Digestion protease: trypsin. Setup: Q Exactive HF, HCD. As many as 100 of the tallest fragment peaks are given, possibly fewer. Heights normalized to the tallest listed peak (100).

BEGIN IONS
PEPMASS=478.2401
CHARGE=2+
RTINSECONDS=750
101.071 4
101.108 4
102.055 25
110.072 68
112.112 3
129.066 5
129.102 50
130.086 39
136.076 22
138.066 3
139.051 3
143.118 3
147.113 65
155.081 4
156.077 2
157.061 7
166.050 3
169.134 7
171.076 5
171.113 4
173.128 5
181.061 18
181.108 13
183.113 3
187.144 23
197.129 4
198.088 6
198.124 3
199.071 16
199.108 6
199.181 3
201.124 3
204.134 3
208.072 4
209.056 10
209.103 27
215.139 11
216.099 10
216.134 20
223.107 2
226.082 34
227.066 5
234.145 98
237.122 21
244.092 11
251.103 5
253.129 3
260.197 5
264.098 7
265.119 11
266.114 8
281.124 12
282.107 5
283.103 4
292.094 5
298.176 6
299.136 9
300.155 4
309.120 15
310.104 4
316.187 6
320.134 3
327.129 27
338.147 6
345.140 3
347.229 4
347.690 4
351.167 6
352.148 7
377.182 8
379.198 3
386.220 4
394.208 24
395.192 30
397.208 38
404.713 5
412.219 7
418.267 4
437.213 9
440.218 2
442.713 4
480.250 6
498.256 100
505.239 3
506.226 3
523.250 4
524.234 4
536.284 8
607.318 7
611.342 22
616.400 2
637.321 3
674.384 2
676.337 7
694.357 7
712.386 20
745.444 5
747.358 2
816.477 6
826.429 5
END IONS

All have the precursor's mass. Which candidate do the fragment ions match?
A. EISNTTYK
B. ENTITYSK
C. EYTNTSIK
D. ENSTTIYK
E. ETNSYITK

Option B. Matched ions (b and y): 2 for A, 9 for B, 4 for C, 4 for D and 4 for E.

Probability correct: 0.99
Fragment annotation:
m/z 498.256: y4
m/z 234.145: y2
m/z 147.113: y1
m/z 129.102: y1-H2O
m/z 130.086: y1-NH3
m/z 397.208: y3
m/z 226.082: b2-H2O
m/z 327.129: b3-H2O
m/z 102.055: a1
m/z 187.144: internal TI-CO
m/z 136.076: imm Y
m/z 611.342: y5
m/z 237.122: internal TY-CO
m/z 216.134: y2-H2O
m/z 712.386: y6
m/z 215.139: internal TI
m/z 244.092: b2
m/z 265.119: internal TY
m/z 216.099: a2
m/z 352.148: internal TYS
m/z 316.187: internal TIT
m/z 298.176: internal TIT-H2O
m/z 227.066: b2-NH3
m/z 404.713: y7-H2O^2
m/z 251.103: internal YS
m/z 826.429: y7
m/z 347.690: y6-H2O^2
m/z 101.108: imm K
m/z 197.129: internal TI-H2O
m/z 345.140: b3
m/z 379.198: y3-H2O
m/z 223.107: internal YS-CO
m/z 440.218: b4-H2O
Likely also present: HAEVVASIK (2+), giving b2 209.103, y2 260.197, b3 338.147, y3 347.229, y4 418.267, b4 437.213, b5 536.284, b6 607.318, y6 616.400, y7 745.444, y8 816.477